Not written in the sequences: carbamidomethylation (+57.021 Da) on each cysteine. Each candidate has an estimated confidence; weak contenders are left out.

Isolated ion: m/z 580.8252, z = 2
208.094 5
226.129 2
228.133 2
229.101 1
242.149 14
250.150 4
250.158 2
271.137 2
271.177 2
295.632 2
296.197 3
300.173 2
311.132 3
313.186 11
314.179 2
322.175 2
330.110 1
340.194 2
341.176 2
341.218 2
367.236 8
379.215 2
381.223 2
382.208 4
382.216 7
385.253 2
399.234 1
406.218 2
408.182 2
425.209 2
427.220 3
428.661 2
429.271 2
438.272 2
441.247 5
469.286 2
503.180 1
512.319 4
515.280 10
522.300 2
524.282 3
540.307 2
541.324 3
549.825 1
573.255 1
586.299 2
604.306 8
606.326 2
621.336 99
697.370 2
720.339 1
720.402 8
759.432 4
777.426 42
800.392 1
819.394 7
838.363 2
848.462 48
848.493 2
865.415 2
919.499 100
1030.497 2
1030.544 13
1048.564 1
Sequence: LQAAGVPVSYR
Probability: 99%
Formula: C52H85N15O15
Error: +0.8 ppm
Explained intensity: 73%
Bonds covered: 7 of 10
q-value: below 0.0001
Organism: Caulobacter vibrioides
Stretches of unproven order: L1-Q2, S9-R11
Fragment assignments:
- y3+, 425.209
- y4+, 524.282
- y5+, 621.336
- y6+, 720.402
- y7+, 777.426
- y8+, 848.462
- y9+, 919.499
- b2+, 242.149
- b3+, 313.186
- b5+, 441.247
- y5-NH3+, 604.306
- y10-H2O++, 515.280
- b6-H2O+, 522.300
- internal AGV, 228.133
- internal VPV, 296.197

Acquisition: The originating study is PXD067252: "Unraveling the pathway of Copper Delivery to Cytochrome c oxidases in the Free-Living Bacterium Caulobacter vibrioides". Organism of origin: Caulobacter vibrioides NA1000. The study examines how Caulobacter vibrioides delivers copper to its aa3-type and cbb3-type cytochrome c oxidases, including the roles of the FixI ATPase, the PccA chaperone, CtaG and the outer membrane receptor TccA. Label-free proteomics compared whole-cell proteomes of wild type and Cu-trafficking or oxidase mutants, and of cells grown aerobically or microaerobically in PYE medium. Experimental condition: strain: NA1000; material: whole cells. The digest was prepared with trypsin. Instrument | timsTOF Pro.